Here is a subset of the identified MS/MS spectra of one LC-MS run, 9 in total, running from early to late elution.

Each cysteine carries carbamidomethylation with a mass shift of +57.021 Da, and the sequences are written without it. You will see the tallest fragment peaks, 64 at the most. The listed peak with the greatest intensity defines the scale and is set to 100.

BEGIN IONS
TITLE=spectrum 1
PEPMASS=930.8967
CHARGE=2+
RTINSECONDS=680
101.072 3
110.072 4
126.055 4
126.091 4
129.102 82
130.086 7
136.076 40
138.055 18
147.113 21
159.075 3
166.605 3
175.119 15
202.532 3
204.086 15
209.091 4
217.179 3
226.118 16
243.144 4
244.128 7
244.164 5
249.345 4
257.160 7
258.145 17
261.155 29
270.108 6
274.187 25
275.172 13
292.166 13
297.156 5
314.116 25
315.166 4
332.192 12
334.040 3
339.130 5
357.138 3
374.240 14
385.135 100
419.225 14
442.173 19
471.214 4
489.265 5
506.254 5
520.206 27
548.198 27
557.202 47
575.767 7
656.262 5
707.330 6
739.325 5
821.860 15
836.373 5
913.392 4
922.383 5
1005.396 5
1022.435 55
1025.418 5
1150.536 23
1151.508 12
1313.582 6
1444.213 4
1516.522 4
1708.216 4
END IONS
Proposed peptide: (pyro)-QSADYYKGEESNSSANK, high, 99%
Mass error: -1.1 ppm
Observed mass: 1859.779 Da
What each peak is:
  147.113 y1
  261.155 y2
  332.192 y3
  419.225 y4
  506.254 y5
  707.330 y7
  836.373 y8
  1022.435 y10
  1150.536 y11
  575.767 y11(2+)
  1313.582 y12
  270.108 b3
  385.135 b4
  548.198 b5
  1025.418 b9
  129.102 y1-18
  130.086 y1-17
  243.144 y2-18
  244.128 y2-17
  315.166 y3-17
  357.138 a4
  520.206 a5
  922.383 precursor-17(2+)
  159.075 int. SA
  292.166 int. YK
  101.072 Q immonium
  136.076 Y immonium

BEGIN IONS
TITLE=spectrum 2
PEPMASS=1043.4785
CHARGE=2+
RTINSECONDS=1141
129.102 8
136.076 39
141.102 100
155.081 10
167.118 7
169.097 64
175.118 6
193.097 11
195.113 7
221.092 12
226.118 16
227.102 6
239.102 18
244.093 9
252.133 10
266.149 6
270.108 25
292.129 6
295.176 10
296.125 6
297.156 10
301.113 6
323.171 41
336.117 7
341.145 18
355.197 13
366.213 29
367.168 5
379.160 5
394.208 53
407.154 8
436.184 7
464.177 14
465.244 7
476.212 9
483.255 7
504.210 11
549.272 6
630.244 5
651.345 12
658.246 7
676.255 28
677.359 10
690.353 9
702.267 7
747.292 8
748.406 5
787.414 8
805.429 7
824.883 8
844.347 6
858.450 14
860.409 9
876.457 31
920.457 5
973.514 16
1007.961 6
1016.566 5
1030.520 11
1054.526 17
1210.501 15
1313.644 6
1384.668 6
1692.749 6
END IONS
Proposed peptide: APPGAPEKQPAPGDAYGDAGYG, high, 99%
Mass error: -0.7 ppm
Protein's organism: Homo sapiens
Observed mass: 2084.942 Da
What each peak is:
  239.102 y2
  296.125 y3
  702.267 y7
  1210.501 y13
  1692.749 y17
  1007.961 y21(2+)
  169.097 b2
  266.149 b3
  323.171 b4
  394.208 b5
  748.406 b8
  876.457 b9
  973.514 b10
  1313.644 b14
  1384.668 b15
  860.409 b18(2+)
  221.092 y2-18
  464.177 y5-18
  858.450 b9-18
  141.102 a2
  295.176 a4
  366.213 a5
  155.081 int. PG
  167.118 int. PP-28
  195.113 int. PP
  226.118 int. QP
  227.102 int. PE
  244.093 int. GDA
  252.133 int. PPG
  270.108 int. PGD
  292.129 int. AYG
  297.156 int. QPA
  301.113 int. GDAG
  336.117 int. YGD
  341.145 int. APGD
  355.197 int. PEK
  407.154 int. GDAY
  483.255 int. PEKQ
  504.210 int. PGDAY
  651.345 int. PEKQPA
  136.076 Y immonium

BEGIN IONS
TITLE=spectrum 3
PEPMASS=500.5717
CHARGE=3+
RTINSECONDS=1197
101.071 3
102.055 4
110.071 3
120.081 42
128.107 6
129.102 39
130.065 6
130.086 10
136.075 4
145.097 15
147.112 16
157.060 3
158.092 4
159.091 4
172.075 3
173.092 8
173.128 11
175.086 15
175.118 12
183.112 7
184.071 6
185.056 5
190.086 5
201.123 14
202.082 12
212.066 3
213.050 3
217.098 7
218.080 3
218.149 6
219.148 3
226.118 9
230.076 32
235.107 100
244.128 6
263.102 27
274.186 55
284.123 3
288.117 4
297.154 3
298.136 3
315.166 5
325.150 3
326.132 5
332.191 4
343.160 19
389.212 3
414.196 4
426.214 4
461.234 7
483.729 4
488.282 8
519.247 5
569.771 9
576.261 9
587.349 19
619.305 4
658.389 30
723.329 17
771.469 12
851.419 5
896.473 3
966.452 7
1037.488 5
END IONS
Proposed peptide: DFVTADKFDENAK, high, 99%
Mass error: -0.5 ppm
Protein's organism: Homo sapiens
Observed mass: 1498.693 Da
What each peak is:
  147.112 y1
  218.149 y2
  332.191 y3
  461.234 y4
  576.261 y5
  723.329 y6
  851.419 y7
  426.214 y7(2+)
  966.452 y8
  483.729 y8(2+)
  1037.488 y9
  519.247 y9(2+)
  569.771 y10(2+)
  619.305 y11(2+)
  263.102 b2
  129.102 y1-18
  130.086 y1-17
  201.123 y2-17
  315.166 y3-17
  235.107 a2
  145.097 int. TA-28
  173.092 int. TA
  244.128 int. DK
  288.117 int. TAD
  102.055 E immonium
  120.081 F immonium

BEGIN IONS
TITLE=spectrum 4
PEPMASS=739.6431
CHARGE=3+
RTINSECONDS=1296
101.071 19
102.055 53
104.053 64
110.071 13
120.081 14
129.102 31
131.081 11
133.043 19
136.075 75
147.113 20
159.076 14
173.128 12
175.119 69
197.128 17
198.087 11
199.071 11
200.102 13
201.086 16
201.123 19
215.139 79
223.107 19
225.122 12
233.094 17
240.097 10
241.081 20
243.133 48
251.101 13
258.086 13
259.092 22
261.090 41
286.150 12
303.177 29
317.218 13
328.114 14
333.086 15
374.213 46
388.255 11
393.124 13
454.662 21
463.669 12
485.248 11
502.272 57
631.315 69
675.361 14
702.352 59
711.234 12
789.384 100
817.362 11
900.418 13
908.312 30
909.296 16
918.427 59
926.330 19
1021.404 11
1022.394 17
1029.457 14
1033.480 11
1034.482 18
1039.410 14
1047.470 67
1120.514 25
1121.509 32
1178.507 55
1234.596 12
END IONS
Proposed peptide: YSCGDQNTLMEESAEQAQR, high, 99%
Mass error: -1.6 ppm
Protein's organism: Homo sapiens
Observed mass: 2215.907 Da
What each peak is:
  175.119 y1
  303.177 y2
  374.213 y3
  502.272 y4
  631.315 y5
  702.352 y6
  789.384 y7
  918.427 y8
  1047.470 y9
  1178.507 y10
  251.101 b2
  711.234 b6
  926.330 b8
  1039.410 b9
  286.150 y2-17
  485.248 y4-17
  900.418 y8-18
  1029.457 y9-18
  233.094 b2-18
  393.124 b3-18
  908.312 b8-18
  909.296 b8-17
  1021.404 b9-18
  1022.394 b9-17
  223.107 a2
  131.081 int. SA-28
  159.076 int. SA
  197.128 int. TL-18
  200.102 int. QA
  201.086 int. AE
  215.139 int. TL
  241.081 int. EE-18
  259.092 int. EE
  261.090 int. ME
  333.086 int. CGD
  101.071 Q immonium
  102.055 E immonium
  104.053 M immonium
  133.043 C(cam) immonium
  136.075 Y immonium
Likely co-fragmented peptide: ELLSNDESEAAGLK (2+), giving y1 147.113, b2 243.133, y3 317.218, y4 388.255, y7 675.361, y10 1033.480, y11 1120.514

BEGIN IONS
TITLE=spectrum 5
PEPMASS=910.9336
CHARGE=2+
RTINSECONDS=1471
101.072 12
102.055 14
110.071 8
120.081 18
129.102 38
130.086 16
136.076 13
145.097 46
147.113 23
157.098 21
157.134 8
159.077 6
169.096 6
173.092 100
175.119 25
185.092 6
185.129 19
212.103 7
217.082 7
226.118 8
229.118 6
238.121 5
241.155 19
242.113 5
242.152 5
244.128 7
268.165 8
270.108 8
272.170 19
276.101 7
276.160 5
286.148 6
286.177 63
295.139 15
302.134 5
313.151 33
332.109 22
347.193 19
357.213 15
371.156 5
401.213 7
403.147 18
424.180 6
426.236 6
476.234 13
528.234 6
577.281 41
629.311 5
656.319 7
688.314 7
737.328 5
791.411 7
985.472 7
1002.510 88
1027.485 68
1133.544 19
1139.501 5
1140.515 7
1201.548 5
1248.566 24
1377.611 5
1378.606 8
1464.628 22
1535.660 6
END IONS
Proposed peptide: TAIASEDMPNTLTEAEK, high, 99%
Mass error: +0.9 ppm
Protein's organism: Homo sapiens
Observed mass: 1819.853 Da
What each peak is:
  147.113 y1
  276.160 y2
  347.193 y3
  476.234 y4
  577.281 y5
  791.411 y7
  1002.510 y9
  1133.544 y10
  1248.566 y11
  1377.611 y12
  1464.628 y13
  1535.660 y14
  173.092 b2
  286.177 b3
  357.213 b4
  688.314 b7
  129.102 y1-18
  130.086 y1-17
  985.472 y9-17
  268.165 b3-18
  426.236 b5-18
  145.097 a2
  157.134 int. AI-28
  159.077 int. AS
  185.129 int. AI
  212.103 int. PN
  217.082 int. SE
  295.139 int. PNT-18
  302.134 int. TEA
  313.151 int. PNT
  332.109 int. SED
  403.147 int. ASED
  656.319 int. PNTLTE
  102.055 E immonium
  1378.606 y12+i

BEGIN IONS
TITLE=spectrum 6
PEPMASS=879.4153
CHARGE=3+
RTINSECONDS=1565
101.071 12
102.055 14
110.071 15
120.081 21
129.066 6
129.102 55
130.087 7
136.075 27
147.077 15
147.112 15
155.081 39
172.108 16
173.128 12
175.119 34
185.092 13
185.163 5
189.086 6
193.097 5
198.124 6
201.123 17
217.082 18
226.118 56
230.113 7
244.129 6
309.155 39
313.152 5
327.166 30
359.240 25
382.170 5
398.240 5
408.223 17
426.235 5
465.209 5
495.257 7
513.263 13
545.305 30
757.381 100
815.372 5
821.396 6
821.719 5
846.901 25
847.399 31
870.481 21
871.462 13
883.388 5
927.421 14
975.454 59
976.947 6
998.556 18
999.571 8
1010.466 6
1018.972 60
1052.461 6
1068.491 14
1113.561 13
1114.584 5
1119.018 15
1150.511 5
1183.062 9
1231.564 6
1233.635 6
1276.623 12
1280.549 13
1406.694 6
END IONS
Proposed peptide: SSPGATVSPSSSDAEYDKLPDADLAR, fairly high, 90%
Mass error: -0.3 ppm
Protein's organism: Homo sapiens
Observed mass: 2635.224 Da
What each peak is:
  175.119 y1
  359.240 y3
  545.305 y5
  757.381 y7
  870.481 y8
  998.556 y9
  975.454 y18(2+)
  1018.972 y19(2+)
  1068.491 y20(2+)
  1119.018 y21(2+)
  1183.062 y23(2+)
  821.396 y24(3+)
  1010.466 y19-17(2+)
  382.170 b5-18
  147.077 a2
  244.129 a3
  101.071 int. GA-28
  129.066 int. GA
  155.081 int. PG
  173.128 int. TV-28
  185.092 int. SP
  201.123 int. TV
  226.118 int. PGA
  230.113 int. GAT
  313.152 int. SPGA
  327.166 int. PGAT
  426.235 int. PGATV
  513.263 int. PGATVS
  102.055 E immonium
  136.075 Y immonium

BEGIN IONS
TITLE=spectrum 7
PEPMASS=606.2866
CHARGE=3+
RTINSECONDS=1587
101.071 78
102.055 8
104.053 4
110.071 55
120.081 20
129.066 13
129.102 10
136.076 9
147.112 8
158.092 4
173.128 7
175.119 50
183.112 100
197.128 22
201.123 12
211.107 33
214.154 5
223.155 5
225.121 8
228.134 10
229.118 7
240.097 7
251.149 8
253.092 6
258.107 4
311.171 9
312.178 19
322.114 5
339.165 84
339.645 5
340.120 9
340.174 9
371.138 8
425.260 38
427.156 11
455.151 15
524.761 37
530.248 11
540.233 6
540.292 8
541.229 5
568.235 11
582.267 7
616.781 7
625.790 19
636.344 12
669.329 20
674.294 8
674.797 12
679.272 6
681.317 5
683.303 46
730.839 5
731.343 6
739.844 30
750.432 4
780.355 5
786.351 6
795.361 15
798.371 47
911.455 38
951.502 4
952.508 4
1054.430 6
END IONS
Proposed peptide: (pyro)-QVQLDSDHLEEDIHR, high, 99%
Mass error: -0.4 ppm
Protein's organism: Homo sapiens
Observed mass: 1815.838 Da
What each peak is:
  175.119 y1
  312.178 y2
  425.260 y3
  540.292 y4
  669.329 y5
  798.371 y6
  911.455 y7
  524.761 y8(2+)
  625.790 y10(2+)
  683.303 y11(2+)
  739.844 y12(2+)
  211.107 b2
  339.165 b3
  158.092 y1-17
  780.355 y6-18
  616.781 y10-18(2+)
  674.294 y11-18(2+)
  730.839 y12-18(2+)
  795.361 y13-17(2+)
  183.112 a2
  311.171 a3
  201.123 int. LD-28
  223.155 int. HL-28
  228.134 int. VQ
  229.118 int. LD
  251.149 int. HL
  253.092 int. DH
  455.151 int. DSDH
  101.071 Q immonium
  102.055 E immonium
  110.071 H immonium
  674.797 y11-18(2+)+i
  731.343 y12-18(2+)+i

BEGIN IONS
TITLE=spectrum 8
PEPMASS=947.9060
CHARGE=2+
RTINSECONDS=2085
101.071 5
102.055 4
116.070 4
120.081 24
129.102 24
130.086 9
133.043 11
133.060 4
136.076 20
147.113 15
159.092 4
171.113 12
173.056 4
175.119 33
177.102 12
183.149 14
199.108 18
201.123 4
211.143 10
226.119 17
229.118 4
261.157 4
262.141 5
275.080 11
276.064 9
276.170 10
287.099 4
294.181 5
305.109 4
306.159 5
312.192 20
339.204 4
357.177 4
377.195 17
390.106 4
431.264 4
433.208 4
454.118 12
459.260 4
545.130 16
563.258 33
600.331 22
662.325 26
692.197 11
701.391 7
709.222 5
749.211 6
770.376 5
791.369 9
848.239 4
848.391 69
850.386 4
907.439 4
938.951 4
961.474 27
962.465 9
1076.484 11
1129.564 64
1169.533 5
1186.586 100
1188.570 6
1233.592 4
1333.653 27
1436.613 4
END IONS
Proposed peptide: GDDCNFGPALGEVGEAMR, high, 99%
Mass error: -0.6 ppm
Protein's organism: Homo sapiens
Observed mass: 1893.797 Da
What each peak is:
  175.119 y1
  306.159 y2
  377.195 y3
  563.258 y5
  662.325 y6
  791.369 y7
  848.391 y8
  961.474 y9
  1129.564 y11
  1186.586 y12
  1333.653 y13
  173.056 b2
  709.222 b6
  545.130 b5-17
  692.197 b6-17
  749.211 b7-17
  171.113 int. LG
  201.123 int. EV-28
  226.119 int. GPA
  229.118 int. EV
  275.080 int. CN
  276.064 int. DC
  339.204 int. GPAL
  357.177 int. VGEA
  390.106 int. DCN
  102.055 E immonium
  120.081 F immonium
  133.043 C(cam) immonium

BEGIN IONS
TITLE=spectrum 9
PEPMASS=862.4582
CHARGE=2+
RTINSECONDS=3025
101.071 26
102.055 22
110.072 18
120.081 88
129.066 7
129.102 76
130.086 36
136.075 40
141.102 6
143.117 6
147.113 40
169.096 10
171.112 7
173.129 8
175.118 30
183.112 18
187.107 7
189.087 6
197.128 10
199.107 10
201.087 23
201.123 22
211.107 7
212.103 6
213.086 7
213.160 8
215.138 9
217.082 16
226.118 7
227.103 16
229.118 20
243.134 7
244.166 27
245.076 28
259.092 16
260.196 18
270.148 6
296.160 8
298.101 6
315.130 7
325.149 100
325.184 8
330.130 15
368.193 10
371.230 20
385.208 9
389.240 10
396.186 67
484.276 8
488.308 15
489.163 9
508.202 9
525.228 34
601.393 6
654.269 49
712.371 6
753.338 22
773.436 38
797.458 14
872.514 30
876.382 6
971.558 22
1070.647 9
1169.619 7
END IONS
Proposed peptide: (pyro)-QVNAEEVVVGDLVEIK, high, 99%
Mass error: -1.2 ppm
Protein's organism: Homo sapiens
Observed mass: 1722.902 Da
What each peak is:
  147.113 y1
  260.196 y2
  389.240 y3
  488.308 y4
  601.393 y5
  773.436 y7
  872.514 y8
  971.558 y9
  1070.647 y10
  211.107 b2
  325.149 b3
  396.186 b4
  525.228 b5
  654.269 b6
  753.338 b7
  129.102 y1-18
  130.086 y1-17
  371.230 y3-18
  508.202 b5-17
  183.112 a2
  368.193 a4
  201.087 int. AE
  201.123 int. EV-28
  213.160 int. LV
  215.138 int. EI-28
  229.118 int. EV
  243.134 int. EI
  259.092 int. EE
  315.130 int. NAE
  330.130 int. AEE
  385.208 int. VGDL
  101.071 Q immonium
  102.055 E immonium

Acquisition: Taxon: Homo sapiens. Sample details: run type: fraction series; material: post-mortem brain tissue; clinical group: dementia; fraction: ERLIC fraction 12. The fragments were produced by HCD.